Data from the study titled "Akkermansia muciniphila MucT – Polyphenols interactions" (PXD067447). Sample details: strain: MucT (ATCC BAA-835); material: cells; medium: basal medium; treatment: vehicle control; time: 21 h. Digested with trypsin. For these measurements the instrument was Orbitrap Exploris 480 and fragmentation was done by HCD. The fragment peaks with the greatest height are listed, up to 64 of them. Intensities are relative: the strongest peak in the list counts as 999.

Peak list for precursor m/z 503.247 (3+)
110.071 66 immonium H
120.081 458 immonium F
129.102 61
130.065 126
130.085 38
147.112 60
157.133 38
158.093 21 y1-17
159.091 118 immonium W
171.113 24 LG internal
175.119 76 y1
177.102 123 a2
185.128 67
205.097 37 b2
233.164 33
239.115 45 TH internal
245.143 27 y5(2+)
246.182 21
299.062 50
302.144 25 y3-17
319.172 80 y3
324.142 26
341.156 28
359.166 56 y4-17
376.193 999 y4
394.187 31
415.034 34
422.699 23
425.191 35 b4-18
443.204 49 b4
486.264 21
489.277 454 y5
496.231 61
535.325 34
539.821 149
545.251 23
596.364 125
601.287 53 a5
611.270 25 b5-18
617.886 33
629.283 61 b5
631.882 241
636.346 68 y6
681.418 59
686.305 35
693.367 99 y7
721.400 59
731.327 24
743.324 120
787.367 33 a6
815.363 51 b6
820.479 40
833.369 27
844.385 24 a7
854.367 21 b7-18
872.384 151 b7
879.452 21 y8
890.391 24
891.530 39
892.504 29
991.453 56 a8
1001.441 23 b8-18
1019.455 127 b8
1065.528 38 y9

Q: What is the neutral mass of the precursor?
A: 1506.719 Da, i.e. (m/z − 1.00728) × 3.

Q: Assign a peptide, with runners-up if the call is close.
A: GFTHWWGFLGGSR
Confidence: confident